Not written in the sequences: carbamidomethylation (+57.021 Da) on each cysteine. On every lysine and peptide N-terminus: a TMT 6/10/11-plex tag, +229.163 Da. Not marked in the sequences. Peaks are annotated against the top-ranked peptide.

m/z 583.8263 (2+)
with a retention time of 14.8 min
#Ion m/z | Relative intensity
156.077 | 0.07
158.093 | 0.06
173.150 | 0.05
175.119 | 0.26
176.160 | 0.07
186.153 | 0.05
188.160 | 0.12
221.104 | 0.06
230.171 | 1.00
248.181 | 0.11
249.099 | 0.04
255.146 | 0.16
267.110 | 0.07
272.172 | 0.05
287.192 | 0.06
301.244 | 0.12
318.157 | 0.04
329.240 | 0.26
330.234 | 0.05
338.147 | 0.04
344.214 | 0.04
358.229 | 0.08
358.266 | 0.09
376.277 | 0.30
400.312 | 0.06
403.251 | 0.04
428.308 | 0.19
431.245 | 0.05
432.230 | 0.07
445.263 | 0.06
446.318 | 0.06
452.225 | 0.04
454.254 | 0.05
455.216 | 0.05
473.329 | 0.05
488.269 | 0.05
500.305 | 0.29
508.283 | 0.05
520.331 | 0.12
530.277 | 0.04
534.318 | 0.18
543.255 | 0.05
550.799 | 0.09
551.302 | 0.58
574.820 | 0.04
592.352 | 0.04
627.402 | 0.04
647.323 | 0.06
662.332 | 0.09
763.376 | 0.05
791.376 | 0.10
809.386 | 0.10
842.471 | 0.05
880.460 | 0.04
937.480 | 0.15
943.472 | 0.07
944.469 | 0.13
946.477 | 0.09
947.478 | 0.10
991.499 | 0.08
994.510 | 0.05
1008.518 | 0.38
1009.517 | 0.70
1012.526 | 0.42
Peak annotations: 376.277 y1 +K, 592.352 y3 +SE, 880.460 y7, 287.192 b1 +G, 344.214 b2 +G, 431.245 b3 +S, 488.269 b4 +G, 662.332 b6 +SS, 791.376 b7 +E, 358.266 y1-H2O, 403.251 a3, 763.376 a7, 574.820 precursor-H2O^2, 230.171 tag ion
First choice: GGSGSSEK
How sure: highly likely
Modified residues: only the fixed ones; Theoretical neutral mass: 1165.6345 Da; Error: +3.1 ppm; Matched intensity: 24%; Protein: Voltage-dependent calcium channel gamma-8 subunit (Cacng8, Q8VHW2); Location: 68-75; Species: Mus musculus; Observed mass: 1165.638 Da

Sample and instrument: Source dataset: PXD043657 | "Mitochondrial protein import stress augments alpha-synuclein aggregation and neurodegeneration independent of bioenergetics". This one is from Mus musculus. Sample conditions: material: spinal cord, Triton X-100 insoluble fraction; extract: 0.5% Triton X-100 insoluble fraction. The protein sample was treated with trypsin for digestion. The instrument used was Orbitrap Fusion Lumos.